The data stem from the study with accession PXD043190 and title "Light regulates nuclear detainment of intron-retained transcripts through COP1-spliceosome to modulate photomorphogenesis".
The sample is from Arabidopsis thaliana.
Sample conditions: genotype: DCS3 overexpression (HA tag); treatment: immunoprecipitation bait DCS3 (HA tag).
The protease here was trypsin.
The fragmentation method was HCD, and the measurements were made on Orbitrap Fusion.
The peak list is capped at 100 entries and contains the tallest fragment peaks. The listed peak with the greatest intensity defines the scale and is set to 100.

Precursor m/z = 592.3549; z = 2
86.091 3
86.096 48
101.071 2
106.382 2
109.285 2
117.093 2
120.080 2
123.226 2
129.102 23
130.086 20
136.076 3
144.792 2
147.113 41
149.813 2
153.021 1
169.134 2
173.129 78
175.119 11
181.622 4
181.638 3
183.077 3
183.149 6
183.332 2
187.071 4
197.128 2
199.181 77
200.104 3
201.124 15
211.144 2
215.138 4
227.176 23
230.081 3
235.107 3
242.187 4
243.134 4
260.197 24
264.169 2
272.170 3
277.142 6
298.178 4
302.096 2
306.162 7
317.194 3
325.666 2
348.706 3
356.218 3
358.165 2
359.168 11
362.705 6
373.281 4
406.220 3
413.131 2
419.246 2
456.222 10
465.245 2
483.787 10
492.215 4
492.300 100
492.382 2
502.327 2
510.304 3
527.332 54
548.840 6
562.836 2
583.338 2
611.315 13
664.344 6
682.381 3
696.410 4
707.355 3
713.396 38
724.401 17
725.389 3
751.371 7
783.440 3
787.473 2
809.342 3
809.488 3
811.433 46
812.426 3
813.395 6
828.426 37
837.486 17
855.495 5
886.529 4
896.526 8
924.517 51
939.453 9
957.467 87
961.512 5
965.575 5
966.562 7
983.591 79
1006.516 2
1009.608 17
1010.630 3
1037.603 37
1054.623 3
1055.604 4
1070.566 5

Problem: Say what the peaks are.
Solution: y1 = 147.113, y2 = 260.197, y3 = 373.281, y4 = 502.327, y6 = 787.473, y7 = 886.529, y8 = 983.591, y8 2+ = 492.300, y9 2+ = 548.840, b2 = 201.124, b3 = 298.178, b6 = 682.381, b7 = 811.433, b7 2+ = 406.220, b8 = 924.517, b9 = 1037.603, y1-H2O = 129.102, y1-NH3 = 130.086, y2-H2O = 242.187, y8-H2O = 965.575, y8-NH3 = 966.562, y8-NH3 2+ = 483.787, b9-H2O 2+ = 510.304, a2 = 173.129, a7 = 783.440, a8 = 896.526, a9 = 1009.608, internal PV-CO = 169.134, internal LP-CO = 183.149, internal PV = 197.128, internal LP = 211.144, internal EI-CO = 215.138, internal EI = 243.134, internal PVREE = 611.315, internal PVREEI = 724.401, imm(L/I) = 86.096

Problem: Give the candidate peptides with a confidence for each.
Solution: SLPVREEILK (confidence 99%)
Probable second peptide in the scan: LIEDGEPLAAR (2+), giving y1 = 175.119, b2 = 227.176, y3 = 317.194, b3 = 356.218, y5 = 527.332, y7 = 713.396, y8 = 828.426, y9 = 957.467